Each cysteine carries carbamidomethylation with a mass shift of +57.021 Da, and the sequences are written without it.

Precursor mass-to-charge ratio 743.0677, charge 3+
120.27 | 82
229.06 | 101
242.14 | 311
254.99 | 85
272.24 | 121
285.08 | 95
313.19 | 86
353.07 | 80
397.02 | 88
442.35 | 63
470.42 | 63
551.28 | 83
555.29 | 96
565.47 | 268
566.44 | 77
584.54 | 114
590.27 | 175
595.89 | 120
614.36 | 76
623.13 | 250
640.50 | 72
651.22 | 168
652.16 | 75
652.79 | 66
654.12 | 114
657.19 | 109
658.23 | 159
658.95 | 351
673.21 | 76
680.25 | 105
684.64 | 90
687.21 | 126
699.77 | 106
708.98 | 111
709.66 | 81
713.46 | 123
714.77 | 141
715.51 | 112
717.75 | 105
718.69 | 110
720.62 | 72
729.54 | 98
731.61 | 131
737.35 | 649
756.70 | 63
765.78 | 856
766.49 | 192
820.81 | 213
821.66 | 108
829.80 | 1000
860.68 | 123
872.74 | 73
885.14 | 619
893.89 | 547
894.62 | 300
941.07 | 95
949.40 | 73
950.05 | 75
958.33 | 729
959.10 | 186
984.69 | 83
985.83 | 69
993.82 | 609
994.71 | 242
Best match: AGLAEQQTIADAFRAEGLLPR (near certain, 99%)
Mods: none; Elemental formula: C97H159N29O31; Calculated monoisotopic mass: 2226.1757 Da; Explained intensity: 46%; Backbone bonds with an ion: 12 of 20; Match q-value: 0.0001; Residues whose order the peaks leave open: A1-L3, A12-A15, G17-L19, P20-R21
Fragment assignments:
- 120.27: imm F
- 242.14: b_3
- 272.24: y_2
- 313.19: b_4
- 442.35: b_5
- 555.29: y_5
- 565.47: y_10^2+
- 623.13: y_11^2+
- 658.23: y_12^2+
- 680.25: b_7-H2O
- 684.64: y_6
- 714.77: y_13^2+
- 765.78: y_14^2+
- 829.80: y_15^2+
- 893.89: y_16^2+
- 958.33: y_17^2+
- 993.82: y_18^2+

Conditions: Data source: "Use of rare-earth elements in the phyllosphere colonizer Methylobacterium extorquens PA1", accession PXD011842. The sample derives from Methylorubrum extorquens PA1. The sample: strain: PA1; material: bacterial cells; setting: in planta (Arabidopsis thaliana phyllosphere). The proteins underwent trypsin digestion. Mass spectrometer Orbitrap Fusion, fragmentation HCD. Fragment m/z values are accurate only to about 0.5.